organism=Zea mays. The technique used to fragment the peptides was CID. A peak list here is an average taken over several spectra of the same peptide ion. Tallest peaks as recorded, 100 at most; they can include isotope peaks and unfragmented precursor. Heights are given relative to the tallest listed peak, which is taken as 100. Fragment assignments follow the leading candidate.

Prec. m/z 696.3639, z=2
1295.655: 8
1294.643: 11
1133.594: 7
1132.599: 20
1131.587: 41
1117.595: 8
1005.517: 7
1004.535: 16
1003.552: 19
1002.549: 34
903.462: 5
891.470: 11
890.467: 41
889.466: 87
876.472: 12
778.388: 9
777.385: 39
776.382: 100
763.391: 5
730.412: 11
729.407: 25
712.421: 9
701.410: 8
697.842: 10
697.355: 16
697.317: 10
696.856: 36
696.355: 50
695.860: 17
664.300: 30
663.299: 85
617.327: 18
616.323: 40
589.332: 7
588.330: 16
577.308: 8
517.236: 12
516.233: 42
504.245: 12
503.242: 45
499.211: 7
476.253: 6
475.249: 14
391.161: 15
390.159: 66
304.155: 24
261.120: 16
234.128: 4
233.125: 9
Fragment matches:
776.38	y6
889.47	y7
663.30	y5
390.16	b3
696.36	precursor++
503.24	b4
516.23	y4
890.47	y7 isotope
1131.59	y9
616.32	b5
777.39	y6 isotope
696.86	precursor++ isotope
1002.55	y8
664.30	y5 isotope
729.41	b6
304.16	y2
1132.60	y9 isotope
1003.55	y8 isotope
617.33	b5 isotope
261.12	b2
697.36	precursor++ 2nd isotope
588.33	a5
391.16	b3 isotope
475.25	a4
504.25	b4 isotope
876.47	b7
517.24	y4 isotope
1294.64	y10
891.47	y7 2nd isotope
730.41	b6 isotope
778.39	y6 2nd isotope
233.13	a2
1295.66	y10 isotope
701.41	a6
1133.59	y9 2nd isotope
499.21	y4-NH3
589.33	a5 isotope
476.25	a4 isotope
234.13	a2 isotope
Likeliest peptide: PYEILLFPDER 0.99
Modifications: none
Formula: C66H98N14O19
Matched intensity: 92%
Backbone bonds with an ion: 8 of 10
Residues whose order the peaks leave open: P8-D9, E10-R11